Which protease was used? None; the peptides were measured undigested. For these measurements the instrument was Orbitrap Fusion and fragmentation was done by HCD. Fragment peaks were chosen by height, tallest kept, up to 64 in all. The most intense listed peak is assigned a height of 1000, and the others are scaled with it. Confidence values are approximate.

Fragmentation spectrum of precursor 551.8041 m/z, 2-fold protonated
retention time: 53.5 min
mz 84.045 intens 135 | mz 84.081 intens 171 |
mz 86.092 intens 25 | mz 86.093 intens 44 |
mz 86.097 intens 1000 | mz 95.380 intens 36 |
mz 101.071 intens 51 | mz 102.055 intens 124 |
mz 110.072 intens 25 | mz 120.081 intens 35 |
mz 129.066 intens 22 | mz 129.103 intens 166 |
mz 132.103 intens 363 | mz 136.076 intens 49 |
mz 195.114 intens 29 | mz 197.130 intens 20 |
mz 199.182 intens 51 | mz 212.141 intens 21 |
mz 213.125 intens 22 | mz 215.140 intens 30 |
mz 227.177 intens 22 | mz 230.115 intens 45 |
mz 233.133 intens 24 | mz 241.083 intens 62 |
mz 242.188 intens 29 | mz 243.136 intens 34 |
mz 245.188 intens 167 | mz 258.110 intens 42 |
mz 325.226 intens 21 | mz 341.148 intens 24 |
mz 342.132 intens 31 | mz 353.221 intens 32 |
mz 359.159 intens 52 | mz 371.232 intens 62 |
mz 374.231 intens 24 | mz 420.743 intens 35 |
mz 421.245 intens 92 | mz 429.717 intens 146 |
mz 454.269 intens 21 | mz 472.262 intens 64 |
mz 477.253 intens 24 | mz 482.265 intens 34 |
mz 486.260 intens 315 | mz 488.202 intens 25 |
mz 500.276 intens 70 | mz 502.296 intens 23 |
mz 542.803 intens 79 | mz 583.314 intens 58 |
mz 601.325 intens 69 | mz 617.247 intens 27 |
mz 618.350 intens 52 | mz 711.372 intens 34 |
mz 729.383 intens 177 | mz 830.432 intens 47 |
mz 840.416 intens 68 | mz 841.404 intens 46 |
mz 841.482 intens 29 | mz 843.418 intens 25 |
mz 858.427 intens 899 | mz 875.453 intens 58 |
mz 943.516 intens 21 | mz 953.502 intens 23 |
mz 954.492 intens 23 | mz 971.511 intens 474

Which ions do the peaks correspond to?
132.103,y1 +L
245.188,y2 +L
374.231,y3 +E
502.296,y4 +Q
242.188,b2 +KL
371.232,b3 +E
500.276,b4 +E
601.325,b5 +T
729.383,b6 +Q
858.427,b7 +E
429.717,b7++
971.511,b8 +L
486.260,b8++
227.177,y2-H2O
843.418,y7-H2O
353.221,b3-H2O
482.265,b4-H2O
583.314,b5-H2O
711.372,b6-H2O
840.416,b7-H2O
841.404,b7-NH3
953.502,b8-H2O
954.492,b8-NH3
477.253,b8-H2O++
830.432,a7
943.516,a8
542.803,p-H2O++
215.140,internal-LE-CO
230.115,internal-TQ
243.136,internal-LE
258.110,internal-QE
341.148,internal-ETQ-H2O
359.159,internal-ETQ
488.202,internal-EETQ
84.045,Imm-E-H2O
84.081,Imm-K-NH3
86.097,Imm-L/I
101.071,Imm-Q
102.055,Imm-E

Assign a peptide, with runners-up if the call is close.
1. KLEETQELL - very strong

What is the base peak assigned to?
For m/z 86.097, the assignment is Imm-L/I: the immonium ion of leucine or isoleucine.

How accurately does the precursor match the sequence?
m/z (calc) = 551.8032; error = +1.7 ppm.

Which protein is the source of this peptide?
Pleckstrin homology domain-containing family O member 1 (PLEKHO1, Q53GL0), residues 315 to 323.